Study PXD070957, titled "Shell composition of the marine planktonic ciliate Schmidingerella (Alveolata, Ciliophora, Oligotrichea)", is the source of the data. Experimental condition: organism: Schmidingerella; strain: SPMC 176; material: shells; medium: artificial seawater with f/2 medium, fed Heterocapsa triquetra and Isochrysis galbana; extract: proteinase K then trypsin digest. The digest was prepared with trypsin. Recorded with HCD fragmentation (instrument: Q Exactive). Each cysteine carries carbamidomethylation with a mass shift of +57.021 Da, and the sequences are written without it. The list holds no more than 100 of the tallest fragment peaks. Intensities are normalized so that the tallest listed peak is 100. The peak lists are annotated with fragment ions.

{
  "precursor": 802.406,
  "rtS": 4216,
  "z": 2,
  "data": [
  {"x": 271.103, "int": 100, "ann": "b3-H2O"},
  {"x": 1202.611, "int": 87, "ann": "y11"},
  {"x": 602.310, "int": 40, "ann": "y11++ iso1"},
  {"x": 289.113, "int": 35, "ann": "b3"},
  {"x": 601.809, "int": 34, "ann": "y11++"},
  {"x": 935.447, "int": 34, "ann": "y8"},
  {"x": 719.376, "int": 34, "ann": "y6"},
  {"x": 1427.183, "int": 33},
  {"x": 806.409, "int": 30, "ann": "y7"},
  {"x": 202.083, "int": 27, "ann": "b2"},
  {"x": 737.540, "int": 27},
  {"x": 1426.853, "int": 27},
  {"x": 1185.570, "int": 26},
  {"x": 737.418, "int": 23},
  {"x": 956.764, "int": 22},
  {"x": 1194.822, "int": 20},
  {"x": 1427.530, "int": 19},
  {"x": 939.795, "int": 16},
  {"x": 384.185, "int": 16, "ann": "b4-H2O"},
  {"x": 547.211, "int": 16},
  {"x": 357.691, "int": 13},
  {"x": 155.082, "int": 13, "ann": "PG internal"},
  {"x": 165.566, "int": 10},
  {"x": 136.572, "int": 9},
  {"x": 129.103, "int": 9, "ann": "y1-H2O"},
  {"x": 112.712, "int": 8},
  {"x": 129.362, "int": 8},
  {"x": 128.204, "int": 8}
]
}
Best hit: SNSIPGIESPFEQAK 90%
Formula: C70H110N18O25 | Monoisotopic mass: 1602.7890 Da | Share of listed intensity explained: 62% | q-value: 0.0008 | Order taken from the database: S1-N2, P5-I7, P10-K15